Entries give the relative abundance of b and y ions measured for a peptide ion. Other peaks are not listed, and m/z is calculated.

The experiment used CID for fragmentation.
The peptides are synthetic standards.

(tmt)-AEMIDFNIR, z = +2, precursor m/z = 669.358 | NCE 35
549.31, 100 y4
789.40, 90 b5
561.29, 12 b3
1050.51, 12 b7
430.25, 11 b2
908.47, 10 y7
1037.51, 8 y8
1163.60, 8 b8
936.47, 5 b6
402.25, 4 y3
674.37, 4 b4
777.43, 4 y6
301.21, 3 b1
288.20, 2 y2
664.34, 2 y5

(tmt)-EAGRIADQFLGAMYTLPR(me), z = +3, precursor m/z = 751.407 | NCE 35
471.76, 100 b7++
729.90, 48 b12++
1310.69, 33 y11
795.42, 31 b13++
922.48, 28 y8
665.87, 27 b10++
927.47, 23 b15++
694.38, 21 b11++
876.95, 16 b14++
947.50, 13 y17++
609.33, 12 b9++
663.38, 12 y5
794.42, 10 y6
984.02, 10 b16++
1035.57, 10 y9
535.79, 7 b8++
713.36, 6 y12++
865.46, 6 y7
942.52, 6 b7
322.19, 5 b4++
414.25, 5 b6++
500.32, 5 y4
1182.63, 5 y10
487.27, 4 b3
286.19, 3 y2
359.21, 3 b1
378.73, 3 b5++
430.25, 3 b2
643.37, 3 b4
655.85, 3 y11++
1032.54, 3 b17++
399.27, 2 y3
591.82, 2 y10++
827.49, 2 b6
911.99, 2 y16++
1070.58, 2 b8
1217.65, 2 b9
883.47, 1 y15++

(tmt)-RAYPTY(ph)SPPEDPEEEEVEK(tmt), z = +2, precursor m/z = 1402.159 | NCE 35
1217.61, 100 y8
1586.71, 66 b11
1655.78, 14 y12
1148.53, 7 b7
620.37, 6 b3
991.51, 5 y6
1332.64, 5 y9
1061.50, 4 b6
1471.68, 4 b10
505.32, 3 y2
862.47, 3 y5
1150.00, 3 b17++
1941.85, 3 b14
604.39, 2 y3
733.43, 2 y4
1120.56, 2 y7
1214.53, 2 b18++
1245.59, 2 b8
1742.82, 2 y13
1461.68, 1 y10
1558.73, 1 y11
1812.80, 1 b13

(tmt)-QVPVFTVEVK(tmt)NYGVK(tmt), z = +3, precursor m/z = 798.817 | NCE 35
1010.09, 100 b14++
695.43, 85 y4
376.28, 80 y1
850.51, 75 b11++
532.37, 70 y3
633.40, 70 y7++
932.04, 70 b12++
809.47, 65 y5
960.55, 60 b13++
747.46, 50 y9++
583.87, 45 y6++
1166.73, 40 y6
697.92, 35 y8++
969.58, 25 y13++
1129.65, 25 b8
1265.80, 25 y7
1394.84, 25 y8
475.34, 20 y2
901.53, 15 b6
1000.60, 15 b7
1228.71, 10 b9
1493.91, 10 y9
653.42, 5 b4
871.52, 5 y11++

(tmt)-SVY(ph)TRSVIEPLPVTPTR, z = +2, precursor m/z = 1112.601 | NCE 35
880.53, 100 y8
1344.68, 53 b9
670.39, 33 y6
1009.57, 24 y9
1554.81, 20 b11
1308.75, 18 y12
1215.63, 17 b8
474.27, 11 y4
1750.93, 11 b13
1122.65, 10 y10
1221.72, 10 y11
373.22, 7 y3
1025.54, 7 b16++
916.45, 6 b5
954.50, 6 y16++
777.91, 4 b11++
783.47, 4 y7
416.27, 3 b2
659.30, 3 b3
672.84, 3 b9++
875.97, 3 b13++
1464.85, 3 y13
1565.90, 3 y14
1808.93, 3 y15
760.35, 2 b4
904.97, 2 y15++
1003.48, 2 b6
608.32, 1 b8++
732.93, 1 y13++
826.44, 1 b12++
926.49, 1 b14++
975.02, 1 b15++
1908.00, 1 y16

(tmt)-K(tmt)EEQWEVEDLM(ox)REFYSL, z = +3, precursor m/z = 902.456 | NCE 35
644.85, 100 b6++
816.42, 100 b9++
1162.59, 59 b14++
694.38, 33 b7++
1244.12, 33 b15++
758.91, 30 b8++
1074.53, 26 y8
487.29, 22 b4++
1089.05, 22 b13++
423.26, 19 b3++
580.33, 19 b5++
814.41, 19 y6
845.51, 15 b3
872.96, 15 b10++
358.74, 11 b2++
946.48, 11 b11++
1189.56, 11 y9
1318.60, 11 y10
716.47, 7 b2
961.44, 7 y7
973.57, 7 b4
1024.53, 7 b12++
1288.69, 7 b6
1417.67, 7 y11
382.20, 4 y3
587.43, 4 b1
1287.63, 4 b16++

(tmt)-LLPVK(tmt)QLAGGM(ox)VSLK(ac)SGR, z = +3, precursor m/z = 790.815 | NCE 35
958.05, 100 y16++
456.34, 59 b2
625.93, 59 b7++
661.45, 52 b8++
569.39, 51 b6++
689.39, 39 y6
1014.60, 38 y17++
343.25, 36 b1
1049.54, 28 y10
1120.58, 22 y11
505.36, 21 b5++
718.47, 21 b10++
1098.66, 17 b17++
885.04, 15 b13++
841.53, 14 b12++
652.46, 12 b4
602.36, 11 y5
489.28, 10 y4
1026.64, 9 b15++
941.58, 8 b14++
909.53, 7 y15++
617.33, 6 y12++
859.99, 6 y14++
992.52, 6 y9
345.20, 5 y6++
301.68, 4 y5++
1070.15, 4 b16++
1233.66, 4 y12
1250.86, 4 b7
319.17, 3 y3
553.39, 3 b3
935.50, 3 y8
1361.72, 3 y13
232.14, 2 y2
560.79, 2 y11++
1009.72, 2 b5
1137.78, 2 b6
681.36, 1 y13++
791.99, 1 b11++

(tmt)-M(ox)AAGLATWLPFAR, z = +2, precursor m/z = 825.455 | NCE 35
490.28, 100 y4
1273.71, 79 y12
961.53, 76 y8
1131.63, 76 y10
1160.63, 76 b9
1202.67, 57 y11
890.49, 55 y7
689.39, 45 b5
789.44, 41 y6
603.36, 38 y5
760.42, 37 b6
377.21, 31 b1
519.28, 26 b3
861.47, 23 b7
1074.61, 22 y9
448.24, 21 b2
1047.55, 19 b8
576.30, 16 b4
1475.79, 9 b12
393.22, 4 y3
1404.75, 4 b11
445.75, 3 y7++
246.16, 2 y2
601.84, 2 y11++
481.27, 1 y8++